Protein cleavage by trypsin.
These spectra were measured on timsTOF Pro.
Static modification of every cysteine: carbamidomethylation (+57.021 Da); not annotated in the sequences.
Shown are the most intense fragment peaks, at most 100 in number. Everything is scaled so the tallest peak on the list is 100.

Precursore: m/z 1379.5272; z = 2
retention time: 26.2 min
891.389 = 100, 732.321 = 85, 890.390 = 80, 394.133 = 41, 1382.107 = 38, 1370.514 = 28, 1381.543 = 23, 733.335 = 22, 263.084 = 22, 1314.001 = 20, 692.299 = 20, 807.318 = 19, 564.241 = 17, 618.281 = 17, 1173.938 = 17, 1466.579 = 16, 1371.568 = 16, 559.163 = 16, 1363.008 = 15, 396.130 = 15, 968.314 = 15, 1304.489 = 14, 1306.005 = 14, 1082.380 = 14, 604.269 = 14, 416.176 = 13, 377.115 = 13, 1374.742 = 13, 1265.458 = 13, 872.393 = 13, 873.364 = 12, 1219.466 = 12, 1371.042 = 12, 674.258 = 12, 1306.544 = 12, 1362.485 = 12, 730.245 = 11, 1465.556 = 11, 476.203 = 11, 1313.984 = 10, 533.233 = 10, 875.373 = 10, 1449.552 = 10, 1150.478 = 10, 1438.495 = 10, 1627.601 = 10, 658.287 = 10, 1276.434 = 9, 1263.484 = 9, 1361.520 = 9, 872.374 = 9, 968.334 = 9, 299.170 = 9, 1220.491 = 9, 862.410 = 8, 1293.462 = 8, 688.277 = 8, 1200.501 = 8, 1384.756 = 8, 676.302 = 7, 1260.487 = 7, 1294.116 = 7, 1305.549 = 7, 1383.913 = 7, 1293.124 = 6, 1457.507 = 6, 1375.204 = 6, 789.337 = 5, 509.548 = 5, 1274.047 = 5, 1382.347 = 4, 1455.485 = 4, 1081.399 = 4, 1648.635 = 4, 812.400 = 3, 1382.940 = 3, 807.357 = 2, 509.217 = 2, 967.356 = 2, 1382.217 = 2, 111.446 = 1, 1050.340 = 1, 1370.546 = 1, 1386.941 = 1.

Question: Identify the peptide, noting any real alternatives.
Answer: NTPYQQGTPCASCPDNCDQGLCTN - near certain

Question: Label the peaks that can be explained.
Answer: 732.321: b6, 890.390: b8, 394.133: y3, 1370.514: precursor-H2O 2+, 692.299: y6, 807.318: y7, 564.241: y5, 604.269: b5, 377.115: y3-NH3, 872.393: b8-H2O, 873.364: b8-NH3, 1371.042: precursor-NH3 2+, 1465.556: b13, 476.203: b4, 1276.434: y11-NH3, 299.170: internal QGL, 1293.462: y11, 1200.501: b11-H2O, 1305.549: b12, 789.337: b7, 1081.399: y9, 967.356: y8

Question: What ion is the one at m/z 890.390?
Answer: The peak at m/z 890.390 is the ion b8, which here means the first 8 residues (NTPYQQGT), charge 1+.